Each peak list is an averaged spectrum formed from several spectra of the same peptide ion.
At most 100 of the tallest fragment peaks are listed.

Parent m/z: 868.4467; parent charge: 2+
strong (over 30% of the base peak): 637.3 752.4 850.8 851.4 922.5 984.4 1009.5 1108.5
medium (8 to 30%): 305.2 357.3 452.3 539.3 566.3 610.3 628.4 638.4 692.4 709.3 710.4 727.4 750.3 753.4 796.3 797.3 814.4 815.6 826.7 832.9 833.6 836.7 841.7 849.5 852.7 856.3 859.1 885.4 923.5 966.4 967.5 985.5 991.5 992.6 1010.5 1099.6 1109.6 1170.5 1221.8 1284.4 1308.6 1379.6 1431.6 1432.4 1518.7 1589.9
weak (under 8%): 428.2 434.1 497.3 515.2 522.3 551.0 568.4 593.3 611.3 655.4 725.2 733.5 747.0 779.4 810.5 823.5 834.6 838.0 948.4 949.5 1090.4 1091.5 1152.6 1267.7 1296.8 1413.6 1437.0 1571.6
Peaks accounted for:
- 305.2: y3 +SAK
- 452.3: y4 +F
- 566.3: y5 +N
- 637.3: y6 +A
- 752.4: y7 +D
- 851.4: y8 +V
- 922.5: y9 +A
- 1009.5: y10 +S
- 1108.5: y11 +V
- 1308.6: y13 +SI
- 1379.6: y14 +A
- 747.0: y15++ +L
- 357.3: b3 +NEL
- 428.2: b4 +A
- 515.2: b5 +S
- 628.4: b6 +I
- 727.4: b7 +V
- 814.4: b8 +S
- 885.4: b9 +A
- 984.4: b10 +V
- 1099.6: b11 +D
- 1170.5: b12 +A
- 1431.6: b14 +NF
- 1518.7: b15 +S
- 1589.9: b16 +A
- 991.5: y10-H2O
- 1090.4: y11-H2O
- 497.3: b5-H2O
- 610.3: b6-H2O
- 709.3: b7-H2O
- 796.3: b8-H2O
- 966.4: b10-H2O
- 1152.6: b12-H2O
- 1267.7: b13-NH3
- 1413.6: b14-H2O
- 1571.6: b16-H2O
- 638.4: y6 isotope
- 753.4: y7 isotope
- 815.6: b8 isotope
- 923.5: y9 isotope
- 985.5: b10 isotope
- 1010.5: y10 isotope
- 1109.6: y11 isotope
- 1432.4: b14 isotope
Sequence: NELASIVSAVDANFSAK [0.99]
PTMs: none
Molecular formula: C75H122N20O27
Calculated monoisotopic mass: 1734.8788 Da
Explained intensity: 70%
From protein: Large ribosomal subunit protein eL8 (rpl8, O13672)

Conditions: The sample was taken from Schizosaccharomyces pombe. Acquired with CID fragmentation. Fragments were measured at unit resolution, so match them within 0.5 m/z.